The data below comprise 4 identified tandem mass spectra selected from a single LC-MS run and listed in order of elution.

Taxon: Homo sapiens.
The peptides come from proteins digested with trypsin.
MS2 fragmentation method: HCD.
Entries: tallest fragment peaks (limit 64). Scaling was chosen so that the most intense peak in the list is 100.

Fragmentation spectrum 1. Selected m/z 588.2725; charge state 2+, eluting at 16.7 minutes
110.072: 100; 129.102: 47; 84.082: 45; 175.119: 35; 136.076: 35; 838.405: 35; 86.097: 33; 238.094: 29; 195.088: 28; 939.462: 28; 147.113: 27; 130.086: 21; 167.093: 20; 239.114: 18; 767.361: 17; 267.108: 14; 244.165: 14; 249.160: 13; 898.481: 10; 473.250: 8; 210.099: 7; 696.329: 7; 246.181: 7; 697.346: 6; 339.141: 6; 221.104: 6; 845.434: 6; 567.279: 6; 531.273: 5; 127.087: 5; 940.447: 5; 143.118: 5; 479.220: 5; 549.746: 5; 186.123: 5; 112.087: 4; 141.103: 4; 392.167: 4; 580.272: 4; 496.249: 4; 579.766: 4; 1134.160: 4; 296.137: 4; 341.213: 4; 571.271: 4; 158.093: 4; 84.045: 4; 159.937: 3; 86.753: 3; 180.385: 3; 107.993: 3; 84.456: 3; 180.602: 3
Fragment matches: 175.119 = y1 +R, 496.249 = y4 +SYA, 567.279 = y5 +A, 696.329 = y6 +E, 767.361 = y7 +A, 838.405 = y8 +A, 939.462 = y9 +T, 158.093 = y1-NH3, 479.220 = y4-NH3, 579.766 = prec-NH3 2+, 84.045 = E-H2O immonium, 110.072 = H immonium, 112.087 = R-NH3 immonium, 136.076 = Y immonium, 580.272 = prec-NH3 2+ iso1
Candidate sequences:
  (ac)-GHTAAEASYAR (prob. 90%)

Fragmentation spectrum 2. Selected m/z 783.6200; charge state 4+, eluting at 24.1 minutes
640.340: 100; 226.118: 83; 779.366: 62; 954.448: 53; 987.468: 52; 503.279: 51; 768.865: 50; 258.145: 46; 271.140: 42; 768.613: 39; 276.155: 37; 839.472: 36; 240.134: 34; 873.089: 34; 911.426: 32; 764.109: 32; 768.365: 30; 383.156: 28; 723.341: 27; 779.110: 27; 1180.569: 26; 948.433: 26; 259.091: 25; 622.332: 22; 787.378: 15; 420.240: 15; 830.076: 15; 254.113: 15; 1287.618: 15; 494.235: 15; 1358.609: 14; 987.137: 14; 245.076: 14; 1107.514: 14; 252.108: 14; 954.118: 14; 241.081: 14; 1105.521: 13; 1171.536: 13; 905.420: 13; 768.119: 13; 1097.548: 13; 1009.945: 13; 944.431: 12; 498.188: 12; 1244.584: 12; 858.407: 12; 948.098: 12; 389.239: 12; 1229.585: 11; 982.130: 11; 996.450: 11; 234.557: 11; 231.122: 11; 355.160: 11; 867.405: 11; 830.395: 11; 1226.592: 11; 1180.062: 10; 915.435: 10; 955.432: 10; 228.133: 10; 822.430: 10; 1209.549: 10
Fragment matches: 276.155 = y2 +EK, 389.239 = y3 +L, 503.279 = y4 +N, 640.340 = y5 +H, 839.472 = y7 +AK, 420.240 = y7 2+, 1097.548 = y9 +EE, 1226.592 = y10 +E, 1180.062 = y19 2+, 954.118 = y23 3+, 987.137 = y24 3+ +V, 271.140 = b2 +(carb)-QV, 258.145 = y2-H2O, 622.332 = y5-H2O, 1171.536 = y19-NH3 2+, 254.113 = b2-NH3, 383.156 = b3-NH3, 779.110 = prec-NH3 4+, 494.235 = internal HNLE, 779.366 = prec-NH3 4+ iso1, 954.448 = y23 3+ iso1, 987.468 = y24 3+ iso1, 1180.569 = y19 2+ iso1
Candidate sequences:
  (carb)-QVEDEKNSFREQLEEEEEAKHNLEK via the M+1 peak (prob. 90%)

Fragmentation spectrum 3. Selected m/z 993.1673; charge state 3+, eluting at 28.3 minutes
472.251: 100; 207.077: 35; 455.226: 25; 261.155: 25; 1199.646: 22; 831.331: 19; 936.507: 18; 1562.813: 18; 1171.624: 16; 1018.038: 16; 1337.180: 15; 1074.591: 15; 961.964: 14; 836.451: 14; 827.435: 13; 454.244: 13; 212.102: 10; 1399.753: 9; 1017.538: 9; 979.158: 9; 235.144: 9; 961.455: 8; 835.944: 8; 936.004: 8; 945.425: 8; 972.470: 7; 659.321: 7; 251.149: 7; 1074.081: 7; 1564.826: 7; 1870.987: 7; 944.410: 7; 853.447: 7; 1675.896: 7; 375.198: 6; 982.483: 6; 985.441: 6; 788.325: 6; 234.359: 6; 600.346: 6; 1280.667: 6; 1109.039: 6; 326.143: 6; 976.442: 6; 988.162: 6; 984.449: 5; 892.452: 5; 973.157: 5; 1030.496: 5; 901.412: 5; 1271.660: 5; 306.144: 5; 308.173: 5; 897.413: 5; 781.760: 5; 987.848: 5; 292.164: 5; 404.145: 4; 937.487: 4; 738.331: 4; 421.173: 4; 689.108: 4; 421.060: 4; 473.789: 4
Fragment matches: 261.155 = y2 +NK, 375.198 = y3 +N, 472.251 = y4 +P, 600.346 = y5 +K, 835.944 = y14 2+, 936.004 = y16 2+ +TV, 1017.538 = y17 2+ +Y, 1074.081 = y18 2+ +L, 207.077 = b1 +(carb)-Y, 306.144 = b2 +V, 421.173 = b3 +D, 831.331 = b7, 944.410 = b8 +L, 455.226 = y4-NH3, 292.164 = y5-NH3 2+, 827.435 = y14-NH3 2+, 212.102 = internal PN, 251.149 = internal HL, 308.173 = internal GHL, 326.143 = internal PNN, 836.451 = y14 2+ iso1, 1018.038 = y17 2+ iso1, 1074.591 = y18 2+ iso1
Candidate sequences:
  (carb)-YVDSEGHLYTVPIREQGNIYKPNNK (prob. 90%)

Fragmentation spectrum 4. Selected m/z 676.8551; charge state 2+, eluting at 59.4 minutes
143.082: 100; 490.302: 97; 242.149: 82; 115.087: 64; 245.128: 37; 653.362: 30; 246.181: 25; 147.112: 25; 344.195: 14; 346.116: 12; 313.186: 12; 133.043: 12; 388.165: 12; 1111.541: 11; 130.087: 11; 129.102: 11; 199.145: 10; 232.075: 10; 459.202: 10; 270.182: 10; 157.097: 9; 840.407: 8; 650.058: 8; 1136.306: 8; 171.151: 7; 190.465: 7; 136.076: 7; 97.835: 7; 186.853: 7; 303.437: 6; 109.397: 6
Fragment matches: 147.112 = y1 +K, 246.181 = y2 +V, 490.302 = y4 +PF, 653.362 = y5 +Y, 143.082 = b1 +(carb)-V, 242.149 = b2 +V, 313.186 = b3 +A, 129.102 = y1-H2O, 130.087 = y1-NH3, 115.087 = a1, 232.075 = internal AC(cam), 245.128 = internal PF, 344.195 = internal PFV, 346.116 = internal AC(cam)N, 388.165 = internal C(cam)NL, 459.202 = internal AC(cam)NL, 133.043 = C(cam) immonium, 136.076 = Y immonium
Candidate sequences:
  (carb)-VVAC(cam)NLYPFVK (prob. 99%)